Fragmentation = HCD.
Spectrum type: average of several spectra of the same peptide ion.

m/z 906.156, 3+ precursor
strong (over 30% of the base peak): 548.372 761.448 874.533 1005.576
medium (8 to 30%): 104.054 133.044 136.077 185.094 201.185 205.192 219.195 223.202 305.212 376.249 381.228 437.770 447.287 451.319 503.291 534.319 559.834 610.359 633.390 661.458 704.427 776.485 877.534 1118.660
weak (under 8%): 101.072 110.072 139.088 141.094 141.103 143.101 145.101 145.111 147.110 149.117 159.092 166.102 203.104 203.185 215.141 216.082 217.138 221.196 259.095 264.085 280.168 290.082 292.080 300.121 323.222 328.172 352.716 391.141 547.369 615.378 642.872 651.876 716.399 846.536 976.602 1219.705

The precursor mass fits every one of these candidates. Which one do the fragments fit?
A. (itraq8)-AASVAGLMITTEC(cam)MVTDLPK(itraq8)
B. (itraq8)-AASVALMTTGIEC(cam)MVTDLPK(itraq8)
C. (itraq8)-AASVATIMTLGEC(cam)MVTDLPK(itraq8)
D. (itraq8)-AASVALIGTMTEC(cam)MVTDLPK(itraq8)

(itraq8)-AASVAGLMITTEC(cam)MVTDLPK(itraq8), listed as A. Matched b and y ions: 16 for A, 11 for B, 11 for C and 12 for D.

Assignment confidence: 0.99
Identified fragments: imm M (104.054), imm C(cam) (133.044), int. TT-H2O (185.094), int. TT (203.104), int. IT (215.141), int. C(cam)M-CO (264.085), int. EC(cam) (290.082), int. C(cam)M (292.080), cleaved tag (305.212), b1 (376.249), b2 (447.287), y1 (451.319), b3 (534.319), y2 (548.372), b4-H2O (615.378), b4 (633.390), y3 (661.458), b5 (704.427), b6 (761.448), y4 (776.485), a7 (846.536), b7 (874.533), y5 (877.534), y6 (976.602), b8 (1005.576), b9 (1118.660), b10 (1219.705)